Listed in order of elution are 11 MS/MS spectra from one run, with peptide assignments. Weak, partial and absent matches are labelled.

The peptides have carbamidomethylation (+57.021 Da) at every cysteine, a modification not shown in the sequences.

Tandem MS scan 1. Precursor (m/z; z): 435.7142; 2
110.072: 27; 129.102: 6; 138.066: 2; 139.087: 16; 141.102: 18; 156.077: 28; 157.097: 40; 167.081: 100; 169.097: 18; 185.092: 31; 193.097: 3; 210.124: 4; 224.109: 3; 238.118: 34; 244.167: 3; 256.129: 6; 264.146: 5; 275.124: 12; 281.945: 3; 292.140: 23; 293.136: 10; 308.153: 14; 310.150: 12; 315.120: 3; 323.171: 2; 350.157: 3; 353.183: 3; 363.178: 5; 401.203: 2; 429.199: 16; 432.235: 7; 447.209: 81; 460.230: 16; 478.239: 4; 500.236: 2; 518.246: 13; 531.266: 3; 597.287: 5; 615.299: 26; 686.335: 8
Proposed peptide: (+26.02)-ASAPAPGHH
Match confidence: 90%
Matched peaks:
b2-H2O	167.08
y4	447.21
a2	157.10
b3-H2O	238.12
b2	185.09
y1	156.08
immonium H	110.07
y6	615.30
int. PGH	292.14
int. AP	169.10
int. AP-CO	141.10
int. PAPGH	460.23
y4-H2O	429.20
y6++	308.15
y5	518.25
y2-H2O	275.12
y2	293.14
y7	686.34
b3	256.13
int. APGH	363.18
y4++	224.11
y3	350.16
b4	353.18
int. PAPG	323.17
y1-H2O	138.07

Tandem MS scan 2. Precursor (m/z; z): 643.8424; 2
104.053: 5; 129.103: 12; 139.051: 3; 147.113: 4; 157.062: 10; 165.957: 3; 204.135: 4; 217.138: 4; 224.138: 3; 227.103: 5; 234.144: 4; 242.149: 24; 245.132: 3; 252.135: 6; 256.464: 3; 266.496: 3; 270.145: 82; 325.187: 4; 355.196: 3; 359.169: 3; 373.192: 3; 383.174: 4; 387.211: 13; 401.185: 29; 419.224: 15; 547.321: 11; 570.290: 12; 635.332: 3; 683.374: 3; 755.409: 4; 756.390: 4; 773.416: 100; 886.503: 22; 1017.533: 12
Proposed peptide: (+42.01)-GGIMLPEKSQGK
Match confidence: 85%
Matched peaks:
y7	773.42
b3	270.15
b4	401.19
a3	242.15
y8	886.50
y4	419.22
y7++	387.21
y1-H2O	129.10
y9	1017.53
int. PEKSQ	570.29
y5	547.32
b2	157.06
b3-H2O	252.14
int. PE	227.10
immonium M	104.05
y1	147.11
b4-H2O	383.17
int. IM-CO	217.14
y7-H2O	755.41
y7-NH3	756.39
y2	204.14
parent-NH3++	635.33
int. IM	245.13
int. PEK	355.20
a4	373.19
b2-H2O	139.05

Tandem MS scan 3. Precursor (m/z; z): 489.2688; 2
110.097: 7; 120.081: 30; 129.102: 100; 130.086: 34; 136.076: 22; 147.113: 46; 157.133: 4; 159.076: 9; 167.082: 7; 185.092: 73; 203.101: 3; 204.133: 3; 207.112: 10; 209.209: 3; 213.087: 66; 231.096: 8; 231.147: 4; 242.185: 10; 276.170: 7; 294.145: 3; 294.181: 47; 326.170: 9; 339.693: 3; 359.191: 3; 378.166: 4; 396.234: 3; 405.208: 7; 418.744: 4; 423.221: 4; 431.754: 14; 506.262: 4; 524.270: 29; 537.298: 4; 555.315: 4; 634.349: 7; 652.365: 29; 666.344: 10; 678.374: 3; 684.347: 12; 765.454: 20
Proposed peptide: (+26.02)-DALKTEFK
Match confidence: 90%
Matched peaks:
y1-H2O	129.10
a2	185.09
b2	213.09
y2	294.18
y1	147.11
y1-NH3	130.09
immonium F	120.08
y5	652.37
y4	524.27
y6	765.45
int. LK	242.19
b6-H2O	666.34
b3	326.17
int. TE	231.10
y5-H2O	634.35
y2-H2O	276.17
y3-H2O	405.21
y7++	418.74
b5-H2O	537.30
b5	555.32
y4-H2O	506.26
int. TEF	378.17
y3	423.22
int. KTE	359.19
int. TE-CO	203.10

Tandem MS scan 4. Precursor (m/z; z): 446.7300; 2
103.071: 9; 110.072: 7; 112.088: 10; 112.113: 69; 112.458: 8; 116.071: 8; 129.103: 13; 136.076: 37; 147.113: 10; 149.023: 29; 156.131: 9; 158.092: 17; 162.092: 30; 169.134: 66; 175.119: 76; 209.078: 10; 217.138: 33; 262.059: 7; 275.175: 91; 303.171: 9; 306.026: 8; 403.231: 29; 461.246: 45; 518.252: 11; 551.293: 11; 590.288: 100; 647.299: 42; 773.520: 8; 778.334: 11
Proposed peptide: (+26.02)-YLESAGAR
Match confidence: 90%
Matched peaks:
b5	590.29
a2	275.18
y1	175.12
y5	461.25
b6	647.30
immonium Y	136.08
a1	162.09
y1-NH3	158.09
immonium R-NH3	112.09
b2	303.17

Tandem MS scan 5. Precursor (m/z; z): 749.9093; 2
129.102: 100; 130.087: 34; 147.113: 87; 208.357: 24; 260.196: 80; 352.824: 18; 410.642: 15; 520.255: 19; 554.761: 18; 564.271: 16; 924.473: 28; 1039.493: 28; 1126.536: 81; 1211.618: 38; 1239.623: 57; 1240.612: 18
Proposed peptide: (+26.02)-IARELAEDDSILK
Match confidence: 30%
Matched peaks:
y1-H2O	129.10
y1	147.11
b10	1126.54
y2	260.20
b11	1239.62
a11	1211.62
y1-NH3	130.09
b9	1039.49
b8	924.47
b9++	520.26
b10-H2O++	554.76

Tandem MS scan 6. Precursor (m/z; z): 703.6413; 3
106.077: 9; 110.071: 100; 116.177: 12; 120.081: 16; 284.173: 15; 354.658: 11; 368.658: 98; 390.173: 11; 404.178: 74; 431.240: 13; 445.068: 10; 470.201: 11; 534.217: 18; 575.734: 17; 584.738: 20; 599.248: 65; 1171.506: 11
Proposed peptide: (+26.02)-PSQMEHAMETMMFTFHK
Match confidence: 85%
Matched peaks:
immonium H	110.07
b6++	368.66
b7++	404.18
b5	599.25
b10++	584.74
b9++	534.22
b10-H2O++	575.73
immonium F	120.08
y2	284.17
y3	431.24
y9	1171.51
b4	470.20

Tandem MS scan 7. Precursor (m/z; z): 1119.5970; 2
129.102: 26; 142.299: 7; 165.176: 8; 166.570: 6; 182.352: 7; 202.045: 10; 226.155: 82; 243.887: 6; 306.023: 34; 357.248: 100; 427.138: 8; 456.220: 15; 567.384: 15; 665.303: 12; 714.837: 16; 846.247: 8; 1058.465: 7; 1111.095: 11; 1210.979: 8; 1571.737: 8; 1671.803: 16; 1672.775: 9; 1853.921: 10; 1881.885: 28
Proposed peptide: (+26.02)-RGTDECAIESIAVAATPIPKL
Match confidence: 35%
Matched peaks:
y3	357.25
int. PK	226.16
b13++	714.84
b16	1671.80
b4	456.22
y5	567.38
b12++	665.30
parent-NH3++	1111.10
b9	1058.47

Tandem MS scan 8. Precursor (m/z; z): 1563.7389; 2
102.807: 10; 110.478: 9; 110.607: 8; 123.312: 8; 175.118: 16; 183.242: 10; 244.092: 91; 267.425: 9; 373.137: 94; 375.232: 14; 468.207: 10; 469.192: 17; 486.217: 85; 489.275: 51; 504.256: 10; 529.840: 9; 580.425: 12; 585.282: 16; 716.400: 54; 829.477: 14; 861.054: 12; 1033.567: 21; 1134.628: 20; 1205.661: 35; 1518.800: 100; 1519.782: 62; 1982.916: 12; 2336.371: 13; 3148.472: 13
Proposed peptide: NEELVSMNVQGDYEPTDATGFININSLR
Match confidence: 99%
Matched peaks:
y14	1518.80
b3	373.14
b2	244.09
b4	486.22
y6	716.40
y4	489.28
y11	1205.66
y9	1033.57
y10	1134.63
b4-NH3	469.19
y1	175.12
b5	585.28
y7	829.48
y3	375.23
y18	1982.92
b4-H2O	468.21

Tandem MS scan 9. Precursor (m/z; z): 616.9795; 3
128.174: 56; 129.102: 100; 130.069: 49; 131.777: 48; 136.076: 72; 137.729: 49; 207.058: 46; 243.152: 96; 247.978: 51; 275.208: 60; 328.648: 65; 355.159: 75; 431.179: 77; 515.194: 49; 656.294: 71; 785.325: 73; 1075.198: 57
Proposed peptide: (+26.02)-LMCPQEIVDYIADKK
Match confidence: 40%
Matched peaks:
y1-H2O	129.10
a2	243.15
b3	431.18
int. PQE	355.16
b6	785.33
immonium Y	136.08
b5	656.29
y2	275.21
int. CPQE	515.19

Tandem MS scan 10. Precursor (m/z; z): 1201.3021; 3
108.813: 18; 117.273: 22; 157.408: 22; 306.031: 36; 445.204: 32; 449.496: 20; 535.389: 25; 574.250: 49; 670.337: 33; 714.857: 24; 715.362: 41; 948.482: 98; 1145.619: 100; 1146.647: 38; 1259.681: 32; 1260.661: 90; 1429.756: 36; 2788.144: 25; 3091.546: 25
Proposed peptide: (+26.02)-FAAEEFKVPAATSAIITNDGIGINPAQTAGNVFLK
Match confidence: 40%
Matched peaks:
y11	1145.62
b8	948.48
b5	574.25
b14-NH3++	715.36
y14	1429.76
b4	445.20
y12	1259.68
b14-H2O++	714.86

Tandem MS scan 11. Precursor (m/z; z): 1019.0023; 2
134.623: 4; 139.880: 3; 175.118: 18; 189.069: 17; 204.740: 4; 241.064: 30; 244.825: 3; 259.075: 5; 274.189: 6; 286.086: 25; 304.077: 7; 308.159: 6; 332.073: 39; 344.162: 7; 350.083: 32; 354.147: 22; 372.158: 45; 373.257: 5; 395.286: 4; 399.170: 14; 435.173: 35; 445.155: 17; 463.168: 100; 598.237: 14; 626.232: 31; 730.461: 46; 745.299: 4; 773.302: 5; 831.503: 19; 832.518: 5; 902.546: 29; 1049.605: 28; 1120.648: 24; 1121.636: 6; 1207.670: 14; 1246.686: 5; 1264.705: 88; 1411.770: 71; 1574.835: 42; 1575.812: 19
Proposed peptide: (+42.01)-M(+15.99)CLYFGSAFATPFLVVR
Match confidence: 90%
Matched peaks:
b3	463.17
y12	1264.71
y13	1411.77
y6	730.46
y14	1574.84
b2-H2O	332.07
a3	435.17
b2	350.08
b4	626.23
y8	902.55
y9	1049.61
b2-CH4SO	286.09
y10	1120.65
y7	831.50
y1	175.12
b3-H2O	445.16
y11	1207.67
b3-CH4SO	399.17
a4	598.24
y2	274.19
b5	773.30
y12-H2O	1246.69
y3	373.26
a5	745.30

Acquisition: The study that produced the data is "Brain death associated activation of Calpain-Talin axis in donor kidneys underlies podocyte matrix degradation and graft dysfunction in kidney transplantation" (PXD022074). Sample: Homo sapiens. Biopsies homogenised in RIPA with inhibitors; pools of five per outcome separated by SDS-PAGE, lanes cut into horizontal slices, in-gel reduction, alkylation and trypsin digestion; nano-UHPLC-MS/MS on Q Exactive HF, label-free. Conditions of this sample: run type: fraction series; material: kidney cortex biopsy, pooled; fraction: gel slice 24. Digested with trypsin. Mass spectrometer: Q Exactive HF.